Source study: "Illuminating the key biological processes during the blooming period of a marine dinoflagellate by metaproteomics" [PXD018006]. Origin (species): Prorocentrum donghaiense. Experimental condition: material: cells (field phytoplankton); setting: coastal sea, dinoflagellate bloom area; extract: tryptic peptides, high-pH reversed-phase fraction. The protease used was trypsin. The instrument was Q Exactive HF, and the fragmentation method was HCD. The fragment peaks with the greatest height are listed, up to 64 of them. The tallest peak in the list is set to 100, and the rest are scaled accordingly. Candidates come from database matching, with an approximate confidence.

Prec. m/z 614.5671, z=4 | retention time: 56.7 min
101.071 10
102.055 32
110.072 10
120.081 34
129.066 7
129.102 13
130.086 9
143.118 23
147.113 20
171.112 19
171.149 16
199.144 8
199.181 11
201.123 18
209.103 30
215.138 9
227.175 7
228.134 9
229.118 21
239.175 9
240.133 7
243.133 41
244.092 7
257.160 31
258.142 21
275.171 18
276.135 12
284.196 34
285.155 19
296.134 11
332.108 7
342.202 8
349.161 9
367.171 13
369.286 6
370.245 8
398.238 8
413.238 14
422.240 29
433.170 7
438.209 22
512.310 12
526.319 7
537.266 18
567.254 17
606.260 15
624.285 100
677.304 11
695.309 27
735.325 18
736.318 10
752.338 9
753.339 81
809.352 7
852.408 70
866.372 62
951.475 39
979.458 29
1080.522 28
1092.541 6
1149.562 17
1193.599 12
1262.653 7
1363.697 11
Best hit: AHSAAEGAGGGIIGLLEVVESDFQK (99%)
Modifications: none
Precursor error: +0.1 ppm
Matched intensity: 86%
Backbone bonds with an ion: 20 of 24
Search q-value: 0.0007
Measured neutral mass: 2454.239 Da
Annotation: {"y1": 147.11, "y2": 275.17, "y3": 422.24, "y4": 537.27, "y6": 753.34, "y7": 852.41, "y8": 951.48, "y9": 1080.52, "y10": 1193.60, "y12": 1363.70, "b2": 209.10, "b3": 296.13, "b4": 367.17, "b5": 438.21, "b6": 567.25, "b8": 695.31, "b10": 809.35, "b11": 866.37, "b12": 979.46, "b13": 1092.54, "b14": 1149.56, "b15": 1262.65, "y1-H2O": 129.10, "y1-NH3": 130.09, "y2-H2O": 257.16, "y2-NH3": 258.14, "y6-H2O": 735.33, "y6-NH3": 736.32, "b4-H2O": 349.16, "b7-H2O": 606.26, "b8-H2O": 677.30, "int GA": 129.07, "int GI-CO": 143.12, "int GI": 171.11, "int VV-CO": 171.15, "int VV": 199.14, "int II-CO": 199.18, "int EV-CO": 201.12, "int LE-CO": 215.14, "int II": 227.18, "int GGI": 228.13, "int EV": 229.12, "int LE": 243.13, "int FQ": 276.14, "int GII": 284.20, "int GGGI": 285.16, "int ESD": 332.11, "int LEV": 342.20, "int GLLE": 413.24, "Imm-Q": 101.07, "Imm-E": 102.06, "Imm-H": 110.07, "Imm-F": 120.08}